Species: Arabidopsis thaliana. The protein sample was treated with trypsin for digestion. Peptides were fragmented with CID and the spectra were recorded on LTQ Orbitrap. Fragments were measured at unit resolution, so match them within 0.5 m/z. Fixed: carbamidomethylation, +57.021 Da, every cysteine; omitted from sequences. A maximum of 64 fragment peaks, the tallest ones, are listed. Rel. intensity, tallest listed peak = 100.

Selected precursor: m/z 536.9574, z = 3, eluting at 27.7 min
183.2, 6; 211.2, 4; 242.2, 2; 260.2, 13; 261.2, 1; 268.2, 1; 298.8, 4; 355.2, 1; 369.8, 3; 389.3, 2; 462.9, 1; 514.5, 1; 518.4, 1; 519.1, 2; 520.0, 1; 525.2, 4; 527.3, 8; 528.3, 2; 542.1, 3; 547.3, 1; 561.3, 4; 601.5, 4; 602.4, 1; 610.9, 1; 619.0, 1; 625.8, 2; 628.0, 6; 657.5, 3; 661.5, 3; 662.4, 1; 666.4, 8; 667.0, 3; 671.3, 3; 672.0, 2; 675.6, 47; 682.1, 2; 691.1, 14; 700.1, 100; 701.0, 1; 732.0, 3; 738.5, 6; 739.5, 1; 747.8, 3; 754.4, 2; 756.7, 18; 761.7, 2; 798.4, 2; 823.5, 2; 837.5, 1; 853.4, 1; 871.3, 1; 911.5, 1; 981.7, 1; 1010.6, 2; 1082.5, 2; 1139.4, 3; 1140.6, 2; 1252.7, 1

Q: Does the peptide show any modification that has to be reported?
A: None to report.

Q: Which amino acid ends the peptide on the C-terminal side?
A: The residue is lysine (K).

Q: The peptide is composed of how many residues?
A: 16 residues.

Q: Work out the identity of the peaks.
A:
260.2  y2
601.5  y5
738.5  y6
369.8  y6^2
542.1  y10^2
628.0  y12^2
671.3  y13^2
700.1  y14^2
756.7  y15^2
211.2  b2
527.3  b6
561.3  b12^2
675.6  b14^2
732.0  b15^2
242.2  y2-18
691.1  y14-18^2
666.4  b14-18^2
183.2  a2
528.3  b6 M+1
602.4  y5 M+1
739.5  y6 M+1

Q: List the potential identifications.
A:
1) PLGSGDTGSVHLVELK | 99%

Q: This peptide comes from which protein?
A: Phototropin-2 (PHOT2, P93025), residues 582 to 597; the same sequence is also encoded elsewhere (other genes: 1).

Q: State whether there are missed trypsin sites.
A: Missed sites: 0.

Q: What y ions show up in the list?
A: y2, y5, y6, y10, y12, y13, y14 and y15.

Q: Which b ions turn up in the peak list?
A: b2, b6, b12, b14 and b15.